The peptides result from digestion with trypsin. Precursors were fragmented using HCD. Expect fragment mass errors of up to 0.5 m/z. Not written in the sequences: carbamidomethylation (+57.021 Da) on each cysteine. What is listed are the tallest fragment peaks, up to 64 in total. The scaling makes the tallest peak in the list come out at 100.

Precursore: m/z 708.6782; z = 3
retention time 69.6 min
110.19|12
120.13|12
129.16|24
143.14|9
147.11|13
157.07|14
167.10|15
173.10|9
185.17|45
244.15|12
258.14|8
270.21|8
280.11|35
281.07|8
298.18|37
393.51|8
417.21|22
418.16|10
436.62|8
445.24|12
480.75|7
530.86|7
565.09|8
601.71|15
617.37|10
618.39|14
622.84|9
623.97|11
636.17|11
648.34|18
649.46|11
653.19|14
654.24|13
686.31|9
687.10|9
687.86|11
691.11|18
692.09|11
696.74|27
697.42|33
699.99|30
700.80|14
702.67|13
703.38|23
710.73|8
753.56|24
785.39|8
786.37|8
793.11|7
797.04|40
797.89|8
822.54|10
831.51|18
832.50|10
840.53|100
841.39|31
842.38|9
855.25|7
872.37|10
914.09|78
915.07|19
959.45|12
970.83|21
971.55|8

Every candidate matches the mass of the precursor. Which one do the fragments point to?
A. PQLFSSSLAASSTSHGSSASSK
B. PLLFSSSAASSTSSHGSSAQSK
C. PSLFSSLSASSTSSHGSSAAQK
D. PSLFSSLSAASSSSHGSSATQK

Answer: C

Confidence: very high, 99%
Marked peaks: 110.19 Imm-H | 120.13 Imm-F | 129.16 y1-H2O | 147.11 y1 | 157.07 a2 | 167.10 b2-H2O | 185.17 b2 | 258.14 y2-NH3 | 270.21 a3 | 280.11 b3-H2O | 298.18 b3 | 417.21 y4 | 445.24 b4 | 530.86 y11 2+ | 648.34 y7 | 653.19 y14 2+ | 696.74 y15 2+ | 753.56 y16 2+ | 785.39 y8 | 797.04 y17 2+ | 840.53 y18 2+ | 855.25 y9-NH3 | 872.37 y9 | 914.09 y19 2+ | 959.45 y10 | 970.83 y20 2+